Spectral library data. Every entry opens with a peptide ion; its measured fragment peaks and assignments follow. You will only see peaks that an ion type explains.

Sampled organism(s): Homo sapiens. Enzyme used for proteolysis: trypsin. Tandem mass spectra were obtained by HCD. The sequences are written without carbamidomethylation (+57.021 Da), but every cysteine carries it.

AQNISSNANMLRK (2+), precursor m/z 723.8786
101.07 = 6 "immonium Q" | 129.10 = 39 "y_1-H2O+" | 130.09 = 19 "y_1-NH3+" | 147.11 = 44 "y_1+" | 183.08 = 20 "b_2-NH3+" | 183.11 = 5 "int IS-H2O" | 200.10 = 71 "b_2+" | 201.12 = 6 "int IS" |
243.11 = 5 "int QN" | 297.12 = 7 "b_3-NH3+" | 303.21 = 7 "y_2+" | 314.15 = 62 "b_3+" | 399.23 = 6 "a_4+" | 427.23 = 12 "b_4+" | 624.33 = 15 "y_11++" | 661.38 = 7 "y_5+" |
679.84 = 5 "y_12-NH3++" | 680.35 = 6 "y_12-NH3++ M+1" | 715.39 = 21 "y_6-NH3+" | 732.41 = 7 "y_6+" | 846.45 = 17 "y_7+" | 933.49 = 28 "y_8+" | 1020.53 = 100 "y_9+" | 1133.60 = 21 "y_10+" |
1247.66 = 31 "y_11+"
Confidence: 99%

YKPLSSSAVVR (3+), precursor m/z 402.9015
136.08 = 100 "immonium Y" | 158.09 = 9 "y_1-NH3+" | 175.12 = 74 "y_1+" | 257.16 = 29 "y_2-NH3+" | 274.19 = 58 "y_2+" | 280.17 = 9 "int PLS-H2O" | 298.18 = 20 "int PLS" | 373.26 = 84 "y_3+" |
444.29 = 82 "y_4+" | 513.31 = 6 "y_5-H2O+" | 531.33 = 64 "y_5+" | 618.36 = 40 "y_6+" | 705.39 = 15 "y_7+" | 818.47 = 8 "y_8+"
Confidence: 98%

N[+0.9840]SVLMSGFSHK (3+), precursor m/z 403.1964
104.05 = 41 "immonium M" | 110.07 = 60 "immonium H" | 120.08 = 70 "immonium F" | 129.10 = 20 "y_1-H2O+" | 130.09 = 16 "y_1-NH3+" | 147.11 = 20 "y_1+" | 159.11 = 32 "int SV-CO" | 175.07 = 29 "a_2+" |
185.16 = 37 "int VL-CO" | 187.11 = 14 "int SV" | 203.07 = 26 "b_2+" | 213.16 = 17 "int VL" | 225.10 = 18 "int SH" | 266.16 = 10 "y_2-H2O+" | 284.12 = 32 "b_3-H2O+" | 284.17 = 17 "y_2+" |
288.15 = 9 "y_5++" | 302.13 = 16 "b_3+" | 331.66 = 12 "y_6++" | 371.20 = 27 "y_3+" | 397.18 = 12 "y_7++" | 415.22 = 10 "b_4+" | 453.73 = 17 "y_8++" | 518.27 = 10 "y_4+" |
575.29 = 31 "y_5+" | 644.32 = 12 "y_6-H2O+" | 662.32 = 100 "y_6+" | 775.35 = 11 "y_7-H2O+" | 793.36 = 49 "y_7+" | 906.45 = 16 "y_8+"
Confidence: 99%

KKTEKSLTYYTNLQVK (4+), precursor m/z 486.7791
129.10 = 25 "b_2++" | 130.09 = 6 "y_1-NH3+" | 136.08 = 100 "immonium Y" | 147.11 = 11 "y_1+" | 173.13 = 8 "int SL-CO" | 201.13 = 4 "int SL" | 215.14 = 6 "int LT" | 216.10 = 6 "int TN" |
228.14 = 6 "int NL" | 237.13 = 17 "int TY-CO" | 242.15 = 7 "int LQ" | 244.17 = 12 "y_4++" | 246.18 = 14 "y_2+" | 265.12 = 7 "int TY" | 329.19 = 4 "int TNL" | 341.22 = 5 "b_3-NH3+" |
356.19 = 7 "int NLQ" | 356.23 = 8 "y_3-H2O+" | 357.22 = 12 "y_3-NH3+" | 374.24 = 10 "y_3+" | 458.78 = 7 "b_8++" | 482.53 = 4 "parent-NH3++++" | 531.31 = 9 "b_9-H2O++" | 531.81 = 12 "b_9-H2O++ M+1" |
540.31 = 33 "b_9++" | 584.35 = 11 "y_5-NH3+" | 601.37 = 30 "y_5+" | 621.84 = 13 "b_10++" | 663.36 = 6 "b_11-H2O++" | 685.39 = 15 "b_6-NH3+" | 702.42 = 29 "b_6+" | 815.50 = 5 "b_7+" |
848.46 = 6 "y_7-NH3+" | 865.49 = 4 "y_7+"
Confidence: 99%